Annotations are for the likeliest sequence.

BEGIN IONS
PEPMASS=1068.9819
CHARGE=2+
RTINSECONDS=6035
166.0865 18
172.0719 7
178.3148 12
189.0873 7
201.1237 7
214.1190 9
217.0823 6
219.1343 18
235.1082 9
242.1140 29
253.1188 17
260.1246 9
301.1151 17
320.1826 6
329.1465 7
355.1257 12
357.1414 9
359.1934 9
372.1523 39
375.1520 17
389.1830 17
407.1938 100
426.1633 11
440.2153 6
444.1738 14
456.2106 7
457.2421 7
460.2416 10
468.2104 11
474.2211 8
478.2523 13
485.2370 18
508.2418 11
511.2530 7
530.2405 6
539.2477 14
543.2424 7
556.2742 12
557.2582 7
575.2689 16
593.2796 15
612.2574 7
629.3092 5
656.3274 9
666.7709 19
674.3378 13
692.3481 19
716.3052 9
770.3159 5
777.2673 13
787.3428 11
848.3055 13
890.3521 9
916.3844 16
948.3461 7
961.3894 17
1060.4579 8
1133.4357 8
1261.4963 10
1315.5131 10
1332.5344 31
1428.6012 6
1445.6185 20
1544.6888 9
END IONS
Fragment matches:
- 219.1343: y2
- 320.1826: y3
- 478.2523: y5
- 593.2796: y6
- 692.3481: y7
- 172.0719: b2
- 301.1151: b3
- 372.1523: b4
- 485.2370: b5
- 556.2742: b6
- 716.3052: b7
- 787.3428: b8
- 916.3844: b9
- 1133.4357: b11
- 1261.4963: b12
- 1332.5344: b13
- 1445.6185: b14
- 1544.6888: b15
- 201.1237: y2-18
- 359.1934: y4-18
- 460.2416: y5-18
- 575.2689: y6-18
- 674.3378: y7-18
- 355.1257: b4-17
- 468.2104: b5-17
- 539.2477: b6-17
- 770.3159: b8-17
- 1315.5131: b13-17
- 1428.6012: b14-17
- 457.2421: a5
- 189.0873: int TS
- 217.0823: int DT
- 242.1140: int TGT-18
- 260.1246: int TGT
- 375.1520: int DTGT
Sequences that fit:
1. NGEAIAC[+57.0215]AEGC[+57.0215]QAIVDTGTSL (99%)
Mods: carbamidomethylation on C7 and carbamidomethylation on C11
Precursor error: +1.4 ppm
Bond coverage: 16 of 20
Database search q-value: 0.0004
Neutral mass: 2135.949 Da
Termini: one end was not made by the enzyme

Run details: Taxon: Homo sapiens. Sample details: method: Orbitrap Fusion Lumos, chymotrypsin digest, EThcD. Protease for the digest: chymotrypsin. The fragments were produced by HCD.